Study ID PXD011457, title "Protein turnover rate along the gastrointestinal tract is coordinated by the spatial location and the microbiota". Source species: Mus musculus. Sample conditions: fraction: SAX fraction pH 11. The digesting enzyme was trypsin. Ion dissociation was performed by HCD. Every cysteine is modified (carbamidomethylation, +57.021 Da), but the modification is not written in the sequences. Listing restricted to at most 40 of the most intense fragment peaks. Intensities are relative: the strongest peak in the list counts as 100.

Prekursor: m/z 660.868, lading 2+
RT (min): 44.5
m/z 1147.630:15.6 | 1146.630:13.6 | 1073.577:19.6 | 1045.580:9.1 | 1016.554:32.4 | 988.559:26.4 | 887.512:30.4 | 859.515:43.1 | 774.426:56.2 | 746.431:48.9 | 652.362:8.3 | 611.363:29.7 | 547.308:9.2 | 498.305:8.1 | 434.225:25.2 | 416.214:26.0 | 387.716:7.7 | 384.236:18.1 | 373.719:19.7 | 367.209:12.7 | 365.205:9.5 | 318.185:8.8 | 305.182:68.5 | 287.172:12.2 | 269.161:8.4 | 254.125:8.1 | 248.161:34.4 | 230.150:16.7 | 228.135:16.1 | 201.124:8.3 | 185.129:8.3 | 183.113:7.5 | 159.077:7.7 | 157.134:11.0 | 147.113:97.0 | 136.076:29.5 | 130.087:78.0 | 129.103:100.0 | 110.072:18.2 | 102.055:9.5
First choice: LNRLNYIEGTK
Conf.: almost certain, 99%
Modified residues: none; Chemical formula: C58H97N17O18; Share of listed intensity explained: 85%; Cleavages seen: 8 of 10; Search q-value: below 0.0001; Source protein: Cytosolic non-specific dipeptidase (Cndp2, Q9D1A2); Residues: 451-461; Protein's organism: Mus musculus; Order not shown by the fragments: L1-N2, L4-N5
Ion assignments: 102.055 = immonium E | 129.103 = y1-H2O | 130.087 = y1-NH3 | 136.076 = immonium Y | 147.113 = y1 | 159.077 = GT internal | 228.135 = b2 | 230.150 = y2-H2O | 248.161 = y2 | 287.172 = y3-H2O | 305.182 = y3 | 367.209 = b3-NH3 | 384.236 = b3 | 387.716 = b6++ | 416.214 = y4-H2O | 434.225 = y4 | 547.308 = y5 | 611.363 = b5 | 746.431 = a6 | 774.426 = b6 | 859.515 = a7 | 887.512 = b7 | 988.559 = a8 | 1016.554 = b8 | 1045.580 = a9 | 1073.577 = b9